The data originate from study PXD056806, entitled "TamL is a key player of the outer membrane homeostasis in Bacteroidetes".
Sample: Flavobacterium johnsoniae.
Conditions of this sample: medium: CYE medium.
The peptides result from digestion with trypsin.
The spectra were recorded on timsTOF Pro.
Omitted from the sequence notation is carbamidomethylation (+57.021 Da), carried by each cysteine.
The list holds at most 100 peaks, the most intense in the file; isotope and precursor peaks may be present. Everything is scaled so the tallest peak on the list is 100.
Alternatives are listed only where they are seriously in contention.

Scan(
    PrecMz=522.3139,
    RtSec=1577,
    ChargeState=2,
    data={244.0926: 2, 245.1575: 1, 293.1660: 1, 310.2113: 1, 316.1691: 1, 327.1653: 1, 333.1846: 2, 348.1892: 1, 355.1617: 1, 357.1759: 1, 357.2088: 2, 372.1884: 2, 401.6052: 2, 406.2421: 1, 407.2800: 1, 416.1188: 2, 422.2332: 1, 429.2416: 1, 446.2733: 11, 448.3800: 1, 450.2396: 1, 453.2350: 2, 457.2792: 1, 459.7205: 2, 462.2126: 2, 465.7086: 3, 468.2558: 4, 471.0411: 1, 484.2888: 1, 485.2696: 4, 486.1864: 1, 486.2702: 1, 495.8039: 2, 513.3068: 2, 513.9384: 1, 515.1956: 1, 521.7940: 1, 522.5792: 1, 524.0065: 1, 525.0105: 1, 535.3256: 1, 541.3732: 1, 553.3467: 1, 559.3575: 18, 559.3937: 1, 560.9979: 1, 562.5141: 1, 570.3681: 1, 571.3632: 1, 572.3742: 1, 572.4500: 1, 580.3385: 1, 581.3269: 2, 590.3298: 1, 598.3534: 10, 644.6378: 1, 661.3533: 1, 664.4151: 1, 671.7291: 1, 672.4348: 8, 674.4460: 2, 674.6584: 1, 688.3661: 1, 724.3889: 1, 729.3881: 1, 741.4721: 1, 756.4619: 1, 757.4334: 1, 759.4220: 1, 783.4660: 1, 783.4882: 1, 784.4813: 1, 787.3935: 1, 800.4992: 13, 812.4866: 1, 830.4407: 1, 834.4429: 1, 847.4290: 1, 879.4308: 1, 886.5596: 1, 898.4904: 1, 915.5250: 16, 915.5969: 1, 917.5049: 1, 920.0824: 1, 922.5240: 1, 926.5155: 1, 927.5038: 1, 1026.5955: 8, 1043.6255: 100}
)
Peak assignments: 333.1846 (y3 +TGR), 446.2733 (y4 +L), 559.3575 (y5 +I), 672.4348 (y6 +L), 800.4992 (y7 +Q), 915.5250 (y8 +D), 372.1884 (b3 +KDQ), 485.2696 (b4 +L), 598.3534 (b5 +I), 812.4866 (b7 +LT), 429.2416 (y4-NH3), 783.4660 (y7-NH3), 898.4904 (y8-NH3), 355.1617 (b3-NH3), 580.3385 (b5-H2O), 581.3269 (b5-NH3), 457.2792 (a4), 513.3068 (parent-H2O++), 1043.6255 (parent), 357.1759 (int(DQL)), 486.2702 (b4 iso1)
ID: KDQLILTGR (prob. 99%)
PTMs: none
Explained intensity: 71%
Bonds covered: 7 of 8
Precursor neutral mass: 1042.613 Da
Peptide ends: one end was not made by the enzyme
Residues the ladder does not order: G8-R9